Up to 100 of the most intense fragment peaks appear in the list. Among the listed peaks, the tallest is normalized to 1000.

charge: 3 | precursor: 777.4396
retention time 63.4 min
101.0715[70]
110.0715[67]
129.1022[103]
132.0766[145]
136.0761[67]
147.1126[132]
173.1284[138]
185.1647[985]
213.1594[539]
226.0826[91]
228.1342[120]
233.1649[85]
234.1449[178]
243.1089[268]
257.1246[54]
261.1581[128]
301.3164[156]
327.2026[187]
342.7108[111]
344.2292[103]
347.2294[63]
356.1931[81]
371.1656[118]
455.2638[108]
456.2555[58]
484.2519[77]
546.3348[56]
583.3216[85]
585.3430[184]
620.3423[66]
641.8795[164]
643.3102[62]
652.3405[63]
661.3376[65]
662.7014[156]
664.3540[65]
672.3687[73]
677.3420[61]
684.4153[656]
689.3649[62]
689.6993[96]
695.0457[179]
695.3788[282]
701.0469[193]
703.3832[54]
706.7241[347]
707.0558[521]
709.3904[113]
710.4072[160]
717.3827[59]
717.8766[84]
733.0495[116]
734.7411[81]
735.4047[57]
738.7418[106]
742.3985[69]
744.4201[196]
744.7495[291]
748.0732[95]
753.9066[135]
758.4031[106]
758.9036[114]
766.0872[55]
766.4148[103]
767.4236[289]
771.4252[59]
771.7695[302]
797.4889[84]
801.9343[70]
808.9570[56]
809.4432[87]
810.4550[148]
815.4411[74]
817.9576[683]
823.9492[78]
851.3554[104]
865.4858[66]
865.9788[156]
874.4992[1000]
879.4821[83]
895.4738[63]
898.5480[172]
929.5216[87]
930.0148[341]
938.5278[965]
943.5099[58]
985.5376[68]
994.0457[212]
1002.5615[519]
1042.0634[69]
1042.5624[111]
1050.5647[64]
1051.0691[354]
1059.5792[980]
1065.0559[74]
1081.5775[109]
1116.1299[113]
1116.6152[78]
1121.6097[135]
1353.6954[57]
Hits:
1. VLNQQLTNHIRDTLPGLRNK 99%
Modified residues: none
Elemental formula: C100H172N34O30
Monoisotopic mass: 2329.2979 Da
Intensity explained: 72%
Bond coverage: 14 of 19
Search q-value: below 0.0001
Protein match: Dynamin-1 (Dnm1, P39053)
Species: Mus musculus
Measured neutral mass: 2329.297 Da
Order not fixed by the main ion series: T7-N8, R11-D12, P15-R18
Peak assignments: imm. Q (101.07); imm. H (110.07); y1-H2O (129.10); y1 (147.11); a2 (185.16); b2 (213.16); internal LN (228.13); internal NQ (243.11); internal QQ (257.12); y2 (261.16); b3 (327.20); y6²⁺ (342.71); internal LNQ (356.19); internal NQQ (371.17); b4 (455.26); internal LNQQ (484.25); b5 (583.32); y10²⁺ (585.34); y11²⁺ (641.88); y6 (684.42); y18³⁺ (706.72); y18³⁺+i (707.06); y12²⁺ (710.41); y19³⁺ (744.42); y19³⁺+i (744.75); b13-H2O²⁺ (758.40); b13-NH3²⁺ (758.90); b13²⁺ (767.42); precursor-H2O³⁺ (771.43); precursor-NH3³⁺ (771.77); y7 (797.49); y14-H2O²⁺ (808.96); y14-NH3²⁺ (809.44); b14-NH3²⁺ (815.44); y14²⁺ (817.96); b14²⁺ (823.95); y15-H2O²⁺ (865.49); y15-NH3²⁺ (865.98); y15²⁺ (874.50); y8 (898.55); y16-H2O²⁺ (929.52); y16-NH3²⁺ (930.01); y16²⁺ (938.53); y17-NH3²⁺ (994.05); y17²⁺ (1002.56); y18-H2O²⁺ (1050.56); y18-NH3²⁺ (1051.07); y18²⁺ (1059.58); y19²⁺ (1116.13)

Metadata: Taxon: Mus musculus. Conditions of this sample: strain: C57BL/10J; extract: SDS lysate, MED FASP LysC and trypsin digest. Proteins were proteolysed with trypsin. The fragmentation method was HCD, and the measurements were made on Q Exactive HF.